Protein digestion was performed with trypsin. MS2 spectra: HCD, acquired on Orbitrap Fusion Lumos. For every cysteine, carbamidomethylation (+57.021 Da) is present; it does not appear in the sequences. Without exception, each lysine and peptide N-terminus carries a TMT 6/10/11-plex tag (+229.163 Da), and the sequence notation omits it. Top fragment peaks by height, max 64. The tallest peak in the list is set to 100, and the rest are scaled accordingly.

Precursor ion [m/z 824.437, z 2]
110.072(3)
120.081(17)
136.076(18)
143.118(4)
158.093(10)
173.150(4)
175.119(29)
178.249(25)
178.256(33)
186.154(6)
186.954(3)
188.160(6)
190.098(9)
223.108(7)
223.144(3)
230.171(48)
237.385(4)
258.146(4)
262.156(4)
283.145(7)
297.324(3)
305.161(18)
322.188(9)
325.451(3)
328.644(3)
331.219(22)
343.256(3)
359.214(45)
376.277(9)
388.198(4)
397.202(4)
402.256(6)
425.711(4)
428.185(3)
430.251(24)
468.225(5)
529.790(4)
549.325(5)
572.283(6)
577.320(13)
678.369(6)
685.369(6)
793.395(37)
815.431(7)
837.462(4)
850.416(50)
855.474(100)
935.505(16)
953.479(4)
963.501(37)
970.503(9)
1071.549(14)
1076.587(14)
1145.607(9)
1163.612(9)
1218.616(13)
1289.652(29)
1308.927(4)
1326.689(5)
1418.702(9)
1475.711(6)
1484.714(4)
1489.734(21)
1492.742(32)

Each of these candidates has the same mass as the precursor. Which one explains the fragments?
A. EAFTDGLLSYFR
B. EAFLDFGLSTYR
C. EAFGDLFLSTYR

A, that is, EAFTDGLLSYFR.

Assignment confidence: very high
Annotated peaks:
m/z 175.119: y1
m/z 322.188: y2
m/z 572.283: y4
m/z 685.369: y5
m/z 855.474: y7
m/z 970.503: y8
m/z 1071.549: y9
m/z 1218.616: y10
m/z 1289.652: y11
m/z 359.214: b1
m/z 430.251: b2
m/z 577.320: b3
m/z 678.369: b4
m/z 793.395: b5
m/z 850.416: b6
m/z 963.501: b7
m/z 1076.587: b8
m/z 1163.612: b9
m/z 1326.689: b10
m/z 158.093: y1-NH3
m/z 305.161: y2-NH3
m/z 468.225: y3-NH3
m/z 837.462: y7-H2O
m/z 953.479: y8-NH3
m/z 1145.607: b9-H2O
m/z 331.219: a1
m/z 402.256: a2
m/z 549.325: a3
m/z 935.505: a7
m/z 815.431: p-H2O^2
m/z 120.081: immonium F
m/z 136.076: immonium Y
m/z 230.171: intact tag